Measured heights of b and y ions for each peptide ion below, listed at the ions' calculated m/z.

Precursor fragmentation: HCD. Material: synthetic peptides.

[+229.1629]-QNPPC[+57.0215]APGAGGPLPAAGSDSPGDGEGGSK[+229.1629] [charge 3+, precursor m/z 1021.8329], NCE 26
```text
[358.229:7] b1
[376.276:7] y1
[463.308:4] y2
[472.272:42] b2
[516.762:52] y9 2+
[520.329:5] y3
[560.278:15] y10 2+
[569.324:4] b3
[577.351:21] y4
[661.307:2] y12 2+
[689.818:7] y13 2+
[706.393:4] y5
[725.336:10] y14 2+
[763.415:29] y6
[809.381:100] y16 2+
[826.408:17] b5
[878.442:5] y7
[897.445:94] b6
[914.450:10] y18 2+
[935.463:5] y8
[942.960:12] y19 2+
[971.471:14] y20 2+
[994.498:2] b7
[1006.990:2] y21 2+
[1032.516:44] y9
[1051.519:5] b8
[1084.027:29] y23 2+
[1119.548:24] y10
[1122.556:25] b9
[1179.578:16] b10
[1234.575:7] y11
[1236.599:33] b11
[1296.614:7] y27 2+
[1321.607:4] y12
[1378.628:18] y13
[1446.736:33] b13
[1449.666:9] y14
[1520.703:2] y15
[1614.826:2] b15
[1617.755:20] y16
[1685.863:2] b16
```

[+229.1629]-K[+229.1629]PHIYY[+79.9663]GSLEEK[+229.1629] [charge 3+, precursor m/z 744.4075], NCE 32
```text
[294.218:34] b1 2+
[376.276:45] y1
[411.274:93] b3 2+
[467.816:100] b4 2+
[505.318:36] y2
[549.347:88] b5 2+
[587.428:65] b1
[634.361:29] y3
[670.862:46] b6 2+
[699.373:28] b7 2+
[742.889:15] b8 2+
[747.445:19] y4
[774.371:13] y10 2+
[799.431:12] b9 2+
[822.897:63] y11 2+
[834.477:14] y5
[863.952:21] b10 2+
[891.498:37] y6
[928.473:18] b11 2+
[1134.528:21] y7
[1297.591:41] y8
[1644.787:13] y11
```

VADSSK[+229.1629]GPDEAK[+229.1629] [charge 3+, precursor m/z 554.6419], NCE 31
```text
[171.113:39] b2
[286.140:10] b3
[376.276:50] y1
[394.721:41] y5 2+
[409.234:8] b6 2+
[423.232:21] y6 2+
[447.313:66] y2
[576.355:57] y3
[601.861:76] y7 2+
[645.377:61] y8 2+
[688.893:38] y9 2+
[691.382:27] y4
[746.406:100] y10 2+
[781.925:36] y11 2+
[788.435:43] y5
[817.462:7] b6
[845.457:60] y6
[874.483:22] b7
```

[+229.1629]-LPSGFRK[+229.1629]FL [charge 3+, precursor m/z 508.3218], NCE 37
```text
[132.102:3] y1
[279.170:8] y2
[343.254:72] b1
[396.768:2] y4 2+
[440.307:1] b2
[444.269:11] b6 2+
[470.303:19] y5 2+
[498.813:3] y6 2+
[527.339:11] b3
[542.329:4] y7 2+
[584.361:32] b4
[590.856:100] y8 2+
[636.428:18] y3
[731.429:7] b5
[887.530:2] b6
[1083.651:1] y7
[1180.704:3] y8
```

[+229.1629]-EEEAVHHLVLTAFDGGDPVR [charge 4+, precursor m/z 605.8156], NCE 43
```text
[175.119:26] y1
[186.124:4] y3 2+
[274.187:4] y2
[359.213:2] b1
[371.240:100] y3
[462.735:27] b6 2+
[486.267:3] y4
[488.255:4] b2
[531.264:73] b7 2+
[543.289:5] y5
[587.806:48] b8 2+
[600.310:29] y6
[617.298:8] b3
[637.341:25] b9 2+
[688.335:20] b4
[693.883:3] b10 2+
[715.337:19] y7
[787.404:34] b5
[862.405:4] y8
[924.462:39] b6
```